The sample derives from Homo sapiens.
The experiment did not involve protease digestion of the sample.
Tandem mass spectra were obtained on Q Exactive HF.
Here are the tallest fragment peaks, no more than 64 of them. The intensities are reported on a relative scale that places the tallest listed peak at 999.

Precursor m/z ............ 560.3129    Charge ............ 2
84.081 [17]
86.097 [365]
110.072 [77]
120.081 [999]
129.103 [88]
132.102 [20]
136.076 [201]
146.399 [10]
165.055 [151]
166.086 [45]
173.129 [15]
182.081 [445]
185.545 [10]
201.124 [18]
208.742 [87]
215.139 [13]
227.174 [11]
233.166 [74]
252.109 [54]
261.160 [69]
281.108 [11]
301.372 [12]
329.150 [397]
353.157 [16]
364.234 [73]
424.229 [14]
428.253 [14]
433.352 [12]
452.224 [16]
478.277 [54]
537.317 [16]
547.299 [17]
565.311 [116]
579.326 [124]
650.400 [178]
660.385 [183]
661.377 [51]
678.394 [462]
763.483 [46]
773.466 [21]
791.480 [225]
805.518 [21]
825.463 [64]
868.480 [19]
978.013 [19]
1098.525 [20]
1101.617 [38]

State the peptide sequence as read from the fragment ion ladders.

The precursor ion at m/z 560.3129 carries charge 2+, so its neutral mass is 1118.611 Da.

b series, read from the N-terminus, starting from a proton (1.007):
b2 227.174: +226.167 = tentatively L/I + L/I
b3 364.234: +137.060 = H
b4 478.277: +114.043 = N
b5 579.326: +101.049 = T
b6 678.394: +99.068 = V
b7 791.480: +113.086 = L/I
Final b -> MH+ less water: 310.13 = tentatively F + Y, order unknown

Sequence with mass gaps: <226.167>HNTVL<310.13>. L stands for leucine or isoleucine, which have the same mass.

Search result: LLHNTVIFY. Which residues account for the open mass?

The gap of 226.167 is LL, calculated 226.168.
The gap of 310.13 is FY, calculated 310.132.
Its calculated mass is 1118.612 Da, and the precursor gives 1118.611.

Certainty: 99%
Assignments:
* 86.097 = L/I immonium
* 110.072 = H immonium
* 120.081 = F immonium
* 136.076 = Y immonium
* 173.129 = internal-TV-CO
* 182.081 = y1
* 201.124 = internal-TV
* 227.174 = b2
* 233.166 = internal-IF-CO
* 252.109 = internal-HN
* 261.160 = internal-IF
* 329.150 = y2
* 353.157 = internal-HNT
* 364.234 = b3
* 428.253 = internal-NTVI
* 452.224 = internal-HNTV
* 478.277 = b4
* 579.326 = b5
* 650.400 = a6
* 660.385 = b6-H2O
* 678.394 = b6
* 763.483 = a7
* 773.466 = b7-H2O
* 791.480 = b7